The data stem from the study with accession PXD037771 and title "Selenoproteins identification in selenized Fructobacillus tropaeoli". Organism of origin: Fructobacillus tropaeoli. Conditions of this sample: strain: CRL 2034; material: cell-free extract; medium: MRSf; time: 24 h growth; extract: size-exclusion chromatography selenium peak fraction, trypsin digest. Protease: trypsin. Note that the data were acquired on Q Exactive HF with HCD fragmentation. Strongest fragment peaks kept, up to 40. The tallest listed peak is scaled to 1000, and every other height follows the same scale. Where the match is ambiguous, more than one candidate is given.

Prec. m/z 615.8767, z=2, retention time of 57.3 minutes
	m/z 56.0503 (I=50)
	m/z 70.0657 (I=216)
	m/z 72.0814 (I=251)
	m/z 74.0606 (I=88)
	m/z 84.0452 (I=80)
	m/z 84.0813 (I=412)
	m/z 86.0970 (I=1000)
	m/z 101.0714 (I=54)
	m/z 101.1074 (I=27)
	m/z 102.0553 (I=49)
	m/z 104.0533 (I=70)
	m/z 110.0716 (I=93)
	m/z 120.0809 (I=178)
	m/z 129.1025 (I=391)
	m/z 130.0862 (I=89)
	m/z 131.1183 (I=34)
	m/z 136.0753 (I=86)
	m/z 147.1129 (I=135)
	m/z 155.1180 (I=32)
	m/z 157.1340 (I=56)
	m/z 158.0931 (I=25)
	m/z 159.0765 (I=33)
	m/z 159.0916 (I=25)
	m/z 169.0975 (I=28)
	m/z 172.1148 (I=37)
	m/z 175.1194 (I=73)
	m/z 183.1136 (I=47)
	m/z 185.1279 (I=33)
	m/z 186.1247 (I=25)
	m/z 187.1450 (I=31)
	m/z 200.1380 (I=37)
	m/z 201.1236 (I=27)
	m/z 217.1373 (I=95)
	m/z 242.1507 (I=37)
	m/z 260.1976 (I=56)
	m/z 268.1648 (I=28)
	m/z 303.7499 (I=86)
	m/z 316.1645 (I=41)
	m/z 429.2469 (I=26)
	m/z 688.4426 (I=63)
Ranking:
- KATELPAFIIK (90%)
Monoisotopic mass: 1229.7384 Da
Explained intensity: 70%
Cleavages seen: 4 of 10
Measured neutral mass: 1229.739 Da
Interpreted peaks: 70.0657 = P immonium, 74.0606 = T immonium, 84.0452 = E-H2O immonium, 84.0813 = K-NH3 immonium, 86.0970 = L/I immonium, 101.1074 = a1+, 102.0553 = E immonium, 120.0809 = F immonium, 129.1025 = y1-H2O+, 130.0862 = y1-NH3+, 147.1129 = y1+, 169.0975 = int PA, 183.1136 = b2-NH3+, 200.1380 = b2+, 260.1976 = y2+, 316.1645 = int PAF, 429.2469 = int LPAF, 688.4426 = y6+